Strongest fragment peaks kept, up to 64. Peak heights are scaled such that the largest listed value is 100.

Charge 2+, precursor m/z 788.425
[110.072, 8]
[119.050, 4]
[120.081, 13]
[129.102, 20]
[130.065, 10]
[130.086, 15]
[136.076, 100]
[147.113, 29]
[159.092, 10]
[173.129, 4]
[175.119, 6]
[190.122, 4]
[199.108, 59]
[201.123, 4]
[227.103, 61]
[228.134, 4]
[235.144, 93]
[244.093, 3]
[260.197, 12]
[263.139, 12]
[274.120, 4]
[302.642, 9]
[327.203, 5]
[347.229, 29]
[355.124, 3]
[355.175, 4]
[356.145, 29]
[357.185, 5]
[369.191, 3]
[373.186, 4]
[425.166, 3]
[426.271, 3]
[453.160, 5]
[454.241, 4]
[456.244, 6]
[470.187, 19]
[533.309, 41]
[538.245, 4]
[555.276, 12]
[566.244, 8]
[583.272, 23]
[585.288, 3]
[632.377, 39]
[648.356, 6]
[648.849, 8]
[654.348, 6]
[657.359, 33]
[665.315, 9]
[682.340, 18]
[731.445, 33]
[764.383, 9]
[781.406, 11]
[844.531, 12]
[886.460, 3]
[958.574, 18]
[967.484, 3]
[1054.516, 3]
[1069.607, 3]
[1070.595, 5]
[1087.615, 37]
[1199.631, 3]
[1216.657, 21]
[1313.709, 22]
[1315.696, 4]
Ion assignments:
129.10,y1-H2O
130.09,y1-NH3
136.08,Y immonium
147.11,y1
159.09,W immonium
173.13,SI-CO internal
199.11,PE-CO internal
201.12,SI internal
227.10,PE internal
228.13,NL internal
235.14,a2
244.09,EN internal
260.20,y2
263.14,b2
274.12,WS internal
327.20,NLV internal
347.23,y3
355.18,VWS-H2O internal
356.15,PEE internal
373.19,VWS internal
426.27,NLVV internal
456.24,ENLV internal
470.19,PEEN internal
533.31,y4
583.27,PEENL internal
632.38,y5
648.36,y11-H2O++
648.85,y11-NH3++
657.36,y11++
682.34,PEENLV internal
731.45,y6
844.53,y7
958.57,y8
1069.61,y9-H2O
1070.60,y9-NH3
1087.62,y9
1199.63,y10-NH3
1216.66,y10
1313.71,y11
Top hit: YVPEENLVVWSIK (confident)
Modified residues: none
Monoisotopic mass: 1574.8344 Da
Share of listed intensity explained: 85%
Bonds covered: 11 of 12
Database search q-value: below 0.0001
Protein match: Clathrin coat assembly protein ap 1 (EmuJ_000044900, A0A087VWU2)
Protein positions: 334-346
Precursor neutral mass: 1574.835 Da
Order not fixed by the main ion series: Y1-V2

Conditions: The analysed material came from Echinococcus multilocularis. Vesicle tissue lysed in 8 M urea, reduced, alkylated, short SDS-PAGE, lane cut into five slices, in-gel trypsin digestion; nanoLC C18 40-min gradient on Q Exactive, data-dependent top-10 label-free acquisition. Sample details: material: metacestode vesicle tissue; method: nanoLC C18, Q Exactive, data-dependent label-free. The peptides come from proteins digested with trypsin. Ions fragmented via HCD.